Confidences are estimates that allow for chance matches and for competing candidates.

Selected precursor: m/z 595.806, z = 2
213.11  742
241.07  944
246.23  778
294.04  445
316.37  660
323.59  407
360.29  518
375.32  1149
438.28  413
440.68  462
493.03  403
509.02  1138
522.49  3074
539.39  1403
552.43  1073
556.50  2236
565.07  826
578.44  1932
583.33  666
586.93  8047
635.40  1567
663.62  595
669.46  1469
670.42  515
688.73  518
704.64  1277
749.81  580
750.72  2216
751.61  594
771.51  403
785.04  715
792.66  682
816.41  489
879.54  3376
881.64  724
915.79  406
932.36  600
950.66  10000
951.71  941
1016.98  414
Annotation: [(241.07, "b2"), (246.23, "y2"), (375.32, "y3"), (522.49, "y4"), (556.50, "b5"), (586.93, "precursor-H2O++"), (635.40, "y5"), (669.46, "b6"), (670.42, "b6 iso1"), (750.72, "y6"), (751.61, "y6 iso1"), (816.41, "b7"), (879.54, "y7"), (950.66, "y8"), (951.71, "y8 iso1")]
Candidate sequences: {"[Delta:H(2)C(2)]-LTAEDLFEAR": "75%"}
Observed mass: 1189.597 Da

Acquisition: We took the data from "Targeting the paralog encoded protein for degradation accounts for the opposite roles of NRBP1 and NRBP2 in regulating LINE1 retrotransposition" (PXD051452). Source species: Homo sapiens. Experimental condition: strain: MCF-7; material: cells; extract: immunoprecipitate, in-gel trypsin digest. The proteins underwent trypsin digestion. Expect fragment mass errors of up to 0.5 m/z.